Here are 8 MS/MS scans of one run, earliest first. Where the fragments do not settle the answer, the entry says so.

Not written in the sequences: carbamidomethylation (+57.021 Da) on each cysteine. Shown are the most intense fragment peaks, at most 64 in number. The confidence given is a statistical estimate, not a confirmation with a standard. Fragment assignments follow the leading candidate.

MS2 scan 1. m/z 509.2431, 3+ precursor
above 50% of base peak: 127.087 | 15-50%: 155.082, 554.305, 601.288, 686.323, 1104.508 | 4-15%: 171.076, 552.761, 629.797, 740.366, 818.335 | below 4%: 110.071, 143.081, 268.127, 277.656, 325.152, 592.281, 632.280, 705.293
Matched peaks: none
Interpretation: none found

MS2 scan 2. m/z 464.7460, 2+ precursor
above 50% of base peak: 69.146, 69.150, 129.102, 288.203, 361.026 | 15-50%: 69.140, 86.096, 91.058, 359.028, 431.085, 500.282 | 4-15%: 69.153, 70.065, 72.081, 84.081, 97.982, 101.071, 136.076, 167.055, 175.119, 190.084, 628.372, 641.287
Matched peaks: none
Interpretation: no reliable match

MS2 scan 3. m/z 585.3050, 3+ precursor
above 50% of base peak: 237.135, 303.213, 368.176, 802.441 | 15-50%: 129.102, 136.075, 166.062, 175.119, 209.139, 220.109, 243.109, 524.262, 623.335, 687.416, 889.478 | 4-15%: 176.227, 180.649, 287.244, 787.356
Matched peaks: none
Interpretation: unknown

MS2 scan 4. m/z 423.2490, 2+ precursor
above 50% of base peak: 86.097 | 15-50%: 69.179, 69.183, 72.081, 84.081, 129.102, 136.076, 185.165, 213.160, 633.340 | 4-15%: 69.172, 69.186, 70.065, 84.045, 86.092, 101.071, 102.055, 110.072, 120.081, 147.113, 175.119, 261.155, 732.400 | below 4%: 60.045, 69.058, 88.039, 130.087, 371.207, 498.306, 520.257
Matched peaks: 72.08 imm. V, 84.05 imm. Q-NH3, 84.08 imm. K-NH3, 86.10 imm. L/I, 101.07 imm. Q, 129.10 y1-H2O, 130.09 y1-NH3, 147.11 y1, 185.17 a2, 213.16 b2, 261.16 y3, 371.21 y4-H2O, 520.26 y5, 633.34 y6, 732.40 y7
Interpretation: IVLMQGGK (90%)

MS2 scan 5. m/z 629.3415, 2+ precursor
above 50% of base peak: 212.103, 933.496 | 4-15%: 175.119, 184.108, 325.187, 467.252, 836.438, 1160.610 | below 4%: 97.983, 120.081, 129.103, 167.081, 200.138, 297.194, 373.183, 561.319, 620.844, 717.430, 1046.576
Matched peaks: none
Interpretation: unknown

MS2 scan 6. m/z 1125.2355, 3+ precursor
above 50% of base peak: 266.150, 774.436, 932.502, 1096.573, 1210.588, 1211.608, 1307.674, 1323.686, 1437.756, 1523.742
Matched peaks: 774.44 y6, 932.50 y8, 1210.59 y10, 1323.69 y11, 1437.76 y26++, 1523.74 b15
Interpretation: TDPSVSAMVGIHNTLPVSMIIDYGTEEQKLK (60%)

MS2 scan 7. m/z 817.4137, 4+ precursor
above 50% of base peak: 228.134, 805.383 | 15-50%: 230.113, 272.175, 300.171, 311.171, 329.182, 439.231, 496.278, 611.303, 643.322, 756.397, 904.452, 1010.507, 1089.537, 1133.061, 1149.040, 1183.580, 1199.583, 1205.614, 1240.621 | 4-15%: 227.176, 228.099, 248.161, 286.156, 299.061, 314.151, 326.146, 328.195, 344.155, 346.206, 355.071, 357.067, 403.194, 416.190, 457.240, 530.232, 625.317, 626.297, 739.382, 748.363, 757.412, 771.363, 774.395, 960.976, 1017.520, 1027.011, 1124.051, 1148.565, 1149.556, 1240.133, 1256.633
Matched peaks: none
Interpretation: not identified

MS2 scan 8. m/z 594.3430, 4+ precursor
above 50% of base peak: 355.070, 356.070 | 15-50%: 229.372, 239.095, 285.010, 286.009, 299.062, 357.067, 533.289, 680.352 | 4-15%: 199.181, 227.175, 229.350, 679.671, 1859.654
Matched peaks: 199.18 a2, 227.18 b2, 533.29 y5, 680.35 y6
Interpretation: IITADKDKVSAILVNIFGGIMR (60%)

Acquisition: Source species: Caenorhabditis elegans. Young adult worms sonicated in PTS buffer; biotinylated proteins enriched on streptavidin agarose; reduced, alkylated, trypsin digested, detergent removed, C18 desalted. Recorded for this sample: material: whole animals, neuronal proteins labelled by TurboID; genotype: pkc-1(nj3) loss of function; pan-neuronal TurboID; time: young adult; extract: streptavidin-enriched proteins, total peptides. Digestion of the proteins employed trypsin. Precursors were fragmented using HCD; instrument: Q Exactive HF.